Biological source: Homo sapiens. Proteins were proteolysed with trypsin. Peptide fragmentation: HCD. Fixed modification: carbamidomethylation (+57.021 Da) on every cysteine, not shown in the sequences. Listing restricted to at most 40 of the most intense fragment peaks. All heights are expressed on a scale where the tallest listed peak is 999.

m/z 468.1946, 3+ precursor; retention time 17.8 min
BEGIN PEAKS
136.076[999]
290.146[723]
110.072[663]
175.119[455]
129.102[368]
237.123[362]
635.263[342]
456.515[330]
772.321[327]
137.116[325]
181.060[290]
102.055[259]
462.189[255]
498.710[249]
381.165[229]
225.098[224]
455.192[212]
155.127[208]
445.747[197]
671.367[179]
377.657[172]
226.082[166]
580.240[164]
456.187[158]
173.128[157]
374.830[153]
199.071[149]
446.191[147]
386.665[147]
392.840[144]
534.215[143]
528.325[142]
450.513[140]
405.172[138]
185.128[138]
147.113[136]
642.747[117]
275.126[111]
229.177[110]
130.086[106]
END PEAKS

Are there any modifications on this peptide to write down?
Yep: deamidation on Q8.

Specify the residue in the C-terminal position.
Arginine, R.

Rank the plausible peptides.
1. ENYSHHTQ[Deamidated]DDR | 99%

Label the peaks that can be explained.
immonium Y: 136.076
y2: 290.146
immonium H: 110.072
y1: 175.119
y5: 635.263
y6: 772.321
a1: 102.055
precursor-H2O+++: 462.189
y8++: 498.710
SH internal: 225.098
y7++: 455.192
y6-H2O++: 377.657
b2-H2O: 226.082
y9++: 580.240
y7-H2O++: 446.191
y6++: 386.665
y4: 534.215
y3: 405.172
HH internal: 275.126